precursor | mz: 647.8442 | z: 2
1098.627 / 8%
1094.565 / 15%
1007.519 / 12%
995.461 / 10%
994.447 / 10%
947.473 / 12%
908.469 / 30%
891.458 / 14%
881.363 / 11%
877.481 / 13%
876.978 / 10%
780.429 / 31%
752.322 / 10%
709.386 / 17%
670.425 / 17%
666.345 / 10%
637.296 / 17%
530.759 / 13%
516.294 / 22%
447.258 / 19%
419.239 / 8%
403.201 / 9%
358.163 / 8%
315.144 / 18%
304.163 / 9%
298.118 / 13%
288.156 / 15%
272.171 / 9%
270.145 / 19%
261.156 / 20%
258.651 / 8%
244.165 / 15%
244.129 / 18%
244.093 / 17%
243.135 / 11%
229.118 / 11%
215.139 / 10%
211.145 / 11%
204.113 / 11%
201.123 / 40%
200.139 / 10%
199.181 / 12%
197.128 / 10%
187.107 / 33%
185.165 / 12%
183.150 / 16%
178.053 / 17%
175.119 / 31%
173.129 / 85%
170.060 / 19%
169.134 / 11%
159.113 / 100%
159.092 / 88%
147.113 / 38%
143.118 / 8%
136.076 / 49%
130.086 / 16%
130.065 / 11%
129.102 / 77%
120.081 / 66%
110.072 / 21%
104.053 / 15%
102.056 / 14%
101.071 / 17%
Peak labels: imm(Q) 101.071; y1-H2O 129.102; y1-NH3 130.086; imm(Y) 136.076; y1 147.113; imm(W) 159.092; a2 173.129; b2 201.123; y2-NH3 244.129; y2 261.156; y4 447.258; y6 709.386; y7 780.429; y8-NH3 891.458; y9 1094.565
Leading candidate: SLWQAYVSVNK
Certainty: firm
Elemental formula: C60H91N15O17
Monoisotopic mass: 1293.6717 Da
Precursor error: +1.6 ppm
Measured neutral mass: 1293.674 Da

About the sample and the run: Proteolysis: trypsin. The instrument used was Q Exactive HF.